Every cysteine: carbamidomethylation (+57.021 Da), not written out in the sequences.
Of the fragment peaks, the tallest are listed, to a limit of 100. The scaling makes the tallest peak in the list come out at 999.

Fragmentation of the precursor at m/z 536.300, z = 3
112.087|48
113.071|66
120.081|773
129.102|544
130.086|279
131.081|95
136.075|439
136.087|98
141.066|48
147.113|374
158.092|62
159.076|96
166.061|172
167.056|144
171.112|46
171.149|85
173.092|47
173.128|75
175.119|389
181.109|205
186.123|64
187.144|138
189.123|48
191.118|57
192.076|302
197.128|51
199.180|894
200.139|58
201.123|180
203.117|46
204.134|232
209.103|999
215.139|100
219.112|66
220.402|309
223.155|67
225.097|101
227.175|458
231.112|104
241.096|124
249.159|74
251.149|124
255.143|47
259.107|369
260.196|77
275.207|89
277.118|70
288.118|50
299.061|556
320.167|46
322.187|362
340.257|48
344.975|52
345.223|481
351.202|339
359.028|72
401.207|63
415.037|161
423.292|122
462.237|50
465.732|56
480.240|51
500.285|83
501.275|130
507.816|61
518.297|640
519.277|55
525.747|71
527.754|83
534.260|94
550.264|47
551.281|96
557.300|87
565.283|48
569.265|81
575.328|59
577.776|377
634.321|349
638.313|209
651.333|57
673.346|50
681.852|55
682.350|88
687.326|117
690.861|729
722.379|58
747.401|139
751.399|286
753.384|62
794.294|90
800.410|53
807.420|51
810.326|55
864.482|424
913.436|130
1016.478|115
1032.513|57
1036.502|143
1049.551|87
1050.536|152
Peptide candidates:
* IILISHCGRPDGLR (confident, 99%)
PTMs: only the fixed ones; Formula: C69H119N23O19S; Theoretical neutral mass: 1605.8773 Da; Bonds covered: 9 of 13; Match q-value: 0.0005; Protein: Phosphoglycerate kinase (PGK, P27362); Residues: 58-71; Organism: Plasmodium falciparum; Neutral mass: 1605.878 Da; Stretches of unproven order: C7-R9, P10-D11, G12-L13
Interpreted peaks: 199.180 = a2 | 690.861 = y12^2+ | 345.223 = y3 | 227.175 = b2 | 175.119 = y1 | 577.776 = y10^2+ | 634.321 = y11^2+ | 747.401 = y13^2+ | 913.436 = y8-NH3 | 534.260 = y9^2+ | 682.350 = y12-NH3^2+ | 557.300 = y5 | 569.265 = y10-NH3^2+ | 525.747 = y9-NH3^2+ | 158.092 = y1-NH3 | 465.732 = y8^2+ | 681.852 = y12-H2O^2+ | 112.087 = immonium R-NH3 | 340.257 = b3

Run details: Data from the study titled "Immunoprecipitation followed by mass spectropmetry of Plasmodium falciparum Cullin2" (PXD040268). Source organism: Plasmodium falciparum 3D7. Sample conditions: material: asexual blood-stage parasites (saponin-isolated); genotype: PfCullin-2-cDDHA knock-in (HA-tagged); treatment: bait PfCullin-2-HA; extract: anti-HA immunoprecipitate. Protein cleavage by trypsin. The spectra come from Q Exactive HF, and fragmentation was by HCD.